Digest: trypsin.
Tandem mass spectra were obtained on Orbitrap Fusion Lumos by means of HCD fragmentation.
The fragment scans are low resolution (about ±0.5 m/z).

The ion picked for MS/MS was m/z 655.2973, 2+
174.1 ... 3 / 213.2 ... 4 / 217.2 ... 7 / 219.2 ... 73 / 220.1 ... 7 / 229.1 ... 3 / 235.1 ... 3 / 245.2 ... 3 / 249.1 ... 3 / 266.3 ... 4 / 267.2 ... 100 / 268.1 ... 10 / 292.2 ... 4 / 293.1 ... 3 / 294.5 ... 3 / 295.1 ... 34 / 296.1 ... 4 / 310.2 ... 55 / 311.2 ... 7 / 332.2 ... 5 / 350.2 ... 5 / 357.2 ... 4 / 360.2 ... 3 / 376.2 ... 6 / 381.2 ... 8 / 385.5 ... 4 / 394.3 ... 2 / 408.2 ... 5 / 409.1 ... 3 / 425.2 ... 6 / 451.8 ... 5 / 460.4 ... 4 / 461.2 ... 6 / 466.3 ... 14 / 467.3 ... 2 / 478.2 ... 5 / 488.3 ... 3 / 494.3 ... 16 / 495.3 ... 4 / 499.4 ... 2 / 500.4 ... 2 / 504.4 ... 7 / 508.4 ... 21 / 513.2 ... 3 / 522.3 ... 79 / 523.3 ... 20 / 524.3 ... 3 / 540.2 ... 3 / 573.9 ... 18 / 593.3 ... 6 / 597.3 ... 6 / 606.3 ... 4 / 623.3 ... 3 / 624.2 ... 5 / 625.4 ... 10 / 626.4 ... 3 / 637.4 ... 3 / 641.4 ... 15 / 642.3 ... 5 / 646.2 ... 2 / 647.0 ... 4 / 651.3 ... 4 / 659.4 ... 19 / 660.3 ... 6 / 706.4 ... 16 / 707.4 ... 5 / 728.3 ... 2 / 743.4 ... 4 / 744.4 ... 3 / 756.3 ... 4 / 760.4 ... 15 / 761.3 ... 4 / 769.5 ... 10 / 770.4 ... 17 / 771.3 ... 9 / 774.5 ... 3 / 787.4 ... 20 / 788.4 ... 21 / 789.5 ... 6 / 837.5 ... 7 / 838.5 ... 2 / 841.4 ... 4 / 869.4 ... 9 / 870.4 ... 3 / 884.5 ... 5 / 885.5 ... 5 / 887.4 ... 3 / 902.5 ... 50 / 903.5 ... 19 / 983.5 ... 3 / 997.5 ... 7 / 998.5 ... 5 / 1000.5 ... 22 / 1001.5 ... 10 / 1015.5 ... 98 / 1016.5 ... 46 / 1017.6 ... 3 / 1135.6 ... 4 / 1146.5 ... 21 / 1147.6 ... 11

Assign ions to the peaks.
{"310.2": "y2 +YK", "425.2": "y3 +D", "522.3": "y4 +P", "659.4": "y5 +H", "787.4": "y6 +Q", "902.5": "y7 +D", "1015.5": "y8 +L", "508.4": "y8 2+", "1146.5": "y9 +M", "573.9": "y9 2+", "295.1": "b2 +YM", "523.3": "b4 +LD", "651.3": "b5 +Q", "788.4": "b6 +H", "1000.5": "b8 +PD", "292.2": "y2-H2O", "504.4": "y4-H2O", "641.4": "y5-H2O", "769.5": "y6-H2O", "884.5": "y7-H2O", "997.5": "y8-H2O", "983.5": "b8-NH3", "267.2": "a2", "623.3": "a5", "760.4": "a6", "770.4": "b6-H2O or y6-NH3", "524.3": "b4 13C", "660.3": "y5 13C", "789.5": "b6 13C", "903.5": "y7 13C", "1001.5": "b8 13C", "1016.5": "y8 13C", "1147.6": "y9 13C"}

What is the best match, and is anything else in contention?
YMLDQHPDYK (99%)

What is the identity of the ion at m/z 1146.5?
The peak at m/z 1146.5 is assigned to y9, which represents the last 9 residues (MLDQHPDYK), charge 1+.

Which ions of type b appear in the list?
b2, b4, b5, b6 and b8.

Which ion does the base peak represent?
Ion a2 is the peak at m/z 267.2: the first 2 residues (YM), charge 1+, minus CO.

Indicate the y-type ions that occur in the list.
y2, y3, y4, y5, y6, y7, y8 and y9.